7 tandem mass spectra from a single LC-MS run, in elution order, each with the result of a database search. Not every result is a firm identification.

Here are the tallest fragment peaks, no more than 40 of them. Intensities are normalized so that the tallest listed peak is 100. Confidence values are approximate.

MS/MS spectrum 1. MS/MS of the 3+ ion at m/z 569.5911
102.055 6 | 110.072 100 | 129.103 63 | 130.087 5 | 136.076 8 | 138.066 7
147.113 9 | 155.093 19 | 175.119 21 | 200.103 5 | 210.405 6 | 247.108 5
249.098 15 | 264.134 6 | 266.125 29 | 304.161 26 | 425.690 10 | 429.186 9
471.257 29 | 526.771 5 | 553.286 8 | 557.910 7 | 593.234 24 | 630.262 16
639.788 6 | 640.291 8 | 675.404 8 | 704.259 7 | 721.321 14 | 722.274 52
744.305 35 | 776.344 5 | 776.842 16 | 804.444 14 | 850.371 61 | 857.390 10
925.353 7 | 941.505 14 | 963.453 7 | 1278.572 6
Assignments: none made
Ranked matches: none found

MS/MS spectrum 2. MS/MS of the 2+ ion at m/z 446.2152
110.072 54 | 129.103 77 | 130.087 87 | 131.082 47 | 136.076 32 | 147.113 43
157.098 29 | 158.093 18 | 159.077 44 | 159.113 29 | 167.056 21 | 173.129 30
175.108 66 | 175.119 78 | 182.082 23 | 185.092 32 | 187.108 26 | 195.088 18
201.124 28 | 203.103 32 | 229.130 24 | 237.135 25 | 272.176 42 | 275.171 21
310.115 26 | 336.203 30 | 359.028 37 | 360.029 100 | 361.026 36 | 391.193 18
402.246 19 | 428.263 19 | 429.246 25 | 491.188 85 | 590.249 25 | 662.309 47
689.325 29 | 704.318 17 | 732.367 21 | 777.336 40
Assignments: imm H 110.072; imm Y 136.076; a2 175.108; y1 182.082; b2-18 185.092; b2 203.103; internal-HGD 310.115; internal-VVH 336.203; y4 491.188; y6 689.325
Ranked matches: {"TTVVHGDY": "95%"}
Termini: one end was not made by the enzyme

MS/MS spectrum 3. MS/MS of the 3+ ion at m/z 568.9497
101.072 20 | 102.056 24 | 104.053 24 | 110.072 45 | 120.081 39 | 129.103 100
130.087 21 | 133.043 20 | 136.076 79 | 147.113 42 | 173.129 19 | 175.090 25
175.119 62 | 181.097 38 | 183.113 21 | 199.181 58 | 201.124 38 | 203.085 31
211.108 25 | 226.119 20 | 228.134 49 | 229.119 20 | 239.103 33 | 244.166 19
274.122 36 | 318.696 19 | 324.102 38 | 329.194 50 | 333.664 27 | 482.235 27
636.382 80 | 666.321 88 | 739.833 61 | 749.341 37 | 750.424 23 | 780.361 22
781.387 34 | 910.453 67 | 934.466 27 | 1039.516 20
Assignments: imm Y 136.076; y1 175.119; a2 199.181; y6^2+ 333.664; y4 482.235; y6 666.321; y13^2+ 739.833; y7 780.361; b9 1039.516
Ranked matches: {"LLNDRDPTNPSYSGR": "90%"}
Termini: one end was not made by the enzyme

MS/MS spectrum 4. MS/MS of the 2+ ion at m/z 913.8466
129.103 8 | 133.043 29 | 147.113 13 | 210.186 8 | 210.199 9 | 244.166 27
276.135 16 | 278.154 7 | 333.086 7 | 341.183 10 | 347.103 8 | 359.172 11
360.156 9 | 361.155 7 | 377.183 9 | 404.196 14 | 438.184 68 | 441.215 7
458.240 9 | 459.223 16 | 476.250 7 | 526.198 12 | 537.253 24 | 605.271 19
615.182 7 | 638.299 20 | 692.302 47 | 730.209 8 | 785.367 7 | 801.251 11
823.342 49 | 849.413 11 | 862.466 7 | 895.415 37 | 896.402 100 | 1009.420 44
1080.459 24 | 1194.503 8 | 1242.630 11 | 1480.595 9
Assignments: y1-18 129.103; imm C(cam) 133.043; y1 147.113; y2 244.166; internal-C(+57.02)GN(+0.98) 333.086; b3 347.103; y3 404.196; y5 605.271; b6-18 615.182; y6 692.302; b7-17 730.209; b8-17 801.251; y7 823.342; y8 1009.420; y9 1080.459; y10 1194.503; y13 1480.595
Ranked matches: {"GEC(+57.02)GN(+0.98)NNAWMSSNC(+57.02)PK": "70%", "GEC(+57.02)GNN(+0.98)NAWMSSNC(+57.02)PK": "25%"}
Same sequence; the site is what is uncertain.

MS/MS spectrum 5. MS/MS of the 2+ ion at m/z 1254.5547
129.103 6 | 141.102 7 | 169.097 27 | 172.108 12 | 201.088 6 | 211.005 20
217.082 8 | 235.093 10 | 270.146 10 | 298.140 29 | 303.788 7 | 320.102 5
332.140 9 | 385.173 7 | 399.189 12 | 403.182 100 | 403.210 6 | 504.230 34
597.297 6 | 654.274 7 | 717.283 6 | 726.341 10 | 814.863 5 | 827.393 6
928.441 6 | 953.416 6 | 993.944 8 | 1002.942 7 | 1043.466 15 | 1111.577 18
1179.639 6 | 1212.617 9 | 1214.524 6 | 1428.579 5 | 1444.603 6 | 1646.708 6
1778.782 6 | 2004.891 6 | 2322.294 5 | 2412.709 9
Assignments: internal-PA-28 141.102; internal-PA 169.097; internal-AE 201.088; y2-18 217.082; y2 235.093; internal-TPA 270.146; internal-PAE 298.140; y4-18 385.173; internal-PAET 399.189; y4 403.182; y5 504.230; b6 597.297; b7 726.341; b16-18^2+ 814.863; b8 827.393; b9 928.441; b18^2+ 953.416; b19-18^2+ 993.944; b19^2+ 1002.942; b10 1043.466; b12 1214.524; b14 1444.603; b16 1646.708; b19 2004.891
Ranked matches: {"ANDKPAETTN(+0.98)GNTETTMQVTPAES": "98%"}

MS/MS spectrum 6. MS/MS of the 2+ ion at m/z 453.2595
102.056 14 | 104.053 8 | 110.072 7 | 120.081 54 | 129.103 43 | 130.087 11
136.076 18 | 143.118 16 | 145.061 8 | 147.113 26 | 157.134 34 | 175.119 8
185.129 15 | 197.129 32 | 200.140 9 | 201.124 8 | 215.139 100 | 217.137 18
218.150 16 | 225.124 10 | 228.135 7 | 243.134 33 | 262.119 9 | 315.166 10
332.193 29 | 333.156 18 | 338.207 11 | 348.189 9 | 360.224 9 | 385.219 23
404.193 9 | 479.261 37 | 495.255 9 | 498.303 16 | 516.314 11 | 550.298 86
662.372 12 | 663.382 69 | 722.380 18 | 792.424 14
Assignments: a1 102.056; imm F 120.081; y1-18 129.103; y1-17 130.087; y1 147.113; internal-IA-28 157.134; internal-IA 185.129; y2-18 200.140; y2-17 201.124; a2 215.139; y2 218.150; b2-18 225.124; b2 243.134; internal-FN 262.119; y3-17 315.166; y3 332.193; internal-AFN 333.156; b3-18 338.207; internal-AFNA 404.193; y4 479.261; y5 550.298; y6 663.382
Ranked matches: {"ELIAFNAK": "99%"}

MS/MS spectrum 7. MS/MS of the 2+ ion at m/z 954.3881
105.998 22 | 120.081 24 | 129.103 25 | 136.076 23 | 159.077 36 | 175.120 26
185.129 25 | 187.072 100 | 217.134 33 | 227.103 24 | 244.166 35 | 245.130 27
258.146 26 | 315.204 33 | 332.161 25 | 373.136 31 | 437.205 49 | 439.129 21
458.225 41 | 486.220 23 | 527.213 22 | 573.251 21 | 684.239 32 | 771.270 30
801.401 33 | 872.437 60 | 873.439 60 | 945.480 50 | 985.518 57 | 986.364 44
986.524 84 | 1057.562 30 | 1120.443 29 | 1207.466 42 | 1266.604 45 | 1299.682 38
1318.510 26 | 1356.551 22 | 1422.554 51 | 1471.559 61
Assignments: imm F 120.081; a2 159.077; b2 187.072; internal-GLS 258.146; internal-PFS 332.161; b4 373.136; y4 437.205; a5 458.225; b5 486.220; b6 573.251; y11 1120.443; y12 1207.466; y13-17 1318.510; b14 1356.551; y14 1422.554; b15 1471.559
Ranked matches: {"GEEGLSQSGMGHGEDPFSS": "90%"}
Termini: one end was not made by the enzyme

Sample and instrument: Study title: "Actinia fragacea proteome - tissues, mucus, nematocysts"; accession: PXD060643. The sample is from Actinia fragacea. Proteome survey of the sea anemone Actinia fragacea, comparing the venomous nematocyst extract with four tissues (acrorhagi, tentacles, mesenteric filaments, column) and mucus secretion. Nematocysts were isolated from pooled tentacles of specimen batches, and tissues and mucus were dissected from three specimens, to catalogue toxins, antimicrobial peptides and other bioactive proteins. Sample conditions: extract: SDT buffer protein extract, trypsin digest. Digestion of the proteins employed trypsin. Instrument: Q Exactive HF (fragmentation by HCD).